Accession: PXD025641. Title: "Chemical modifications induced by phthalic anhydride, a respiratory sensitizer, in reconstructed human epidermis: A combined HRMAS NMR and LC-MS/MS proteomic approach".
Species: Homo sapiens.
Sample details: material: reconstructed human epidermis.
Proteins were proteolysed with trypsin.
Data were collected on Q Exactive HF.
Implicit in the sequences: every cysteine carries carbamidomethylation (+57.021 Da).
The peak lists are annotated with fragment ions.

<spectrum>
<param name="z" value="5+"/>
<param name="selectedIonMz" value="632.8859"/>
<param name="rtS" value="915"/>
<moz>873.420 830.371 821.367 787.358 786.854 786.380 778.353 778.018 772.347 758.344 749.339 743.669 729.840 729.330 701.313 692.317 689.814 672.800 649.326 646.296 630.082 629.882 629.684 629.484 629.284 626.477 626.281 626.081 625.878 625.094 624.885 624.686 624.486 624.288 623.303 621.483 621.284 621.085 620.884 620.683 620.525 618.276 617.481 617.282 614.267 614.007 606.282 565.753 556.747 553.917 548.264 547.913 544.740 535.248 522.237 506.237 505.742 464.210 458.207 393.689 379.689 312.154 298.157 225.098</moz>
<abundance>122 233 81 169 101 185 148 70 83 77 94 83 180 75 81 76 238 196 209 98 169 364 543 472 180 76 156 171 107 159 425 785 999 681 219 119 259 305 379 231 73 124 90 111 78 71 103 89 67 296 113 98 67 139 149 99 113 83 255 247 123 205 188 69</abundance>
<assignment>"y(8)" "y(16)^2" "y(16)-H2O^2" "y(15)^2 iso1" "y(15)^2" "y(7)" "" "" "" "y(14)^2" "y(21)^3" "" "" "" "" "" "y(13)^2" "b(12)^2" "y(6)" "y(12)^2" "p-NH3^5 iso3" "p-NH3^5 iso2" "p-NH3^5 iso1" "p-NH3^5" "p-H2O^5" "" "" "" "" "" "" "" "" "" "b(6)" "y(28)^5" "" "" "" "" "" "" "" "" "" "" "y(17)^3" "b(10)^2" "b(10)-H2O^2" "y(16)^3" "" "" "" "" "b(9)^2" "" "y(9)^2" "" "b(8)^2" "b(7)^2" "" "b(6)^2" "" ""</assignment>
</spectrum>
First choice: GRQGSHYEQSVDR[Deamidated]SGHSGSHHSHTTSQGR 85%
Modifications: citrullination on R13
Share of listed intensity explained: 43%
Backbone bonds with an ion: 16 of 28
Protein match: Filaggrin (FLG, P20930)
Protein's organism: Homo sapiens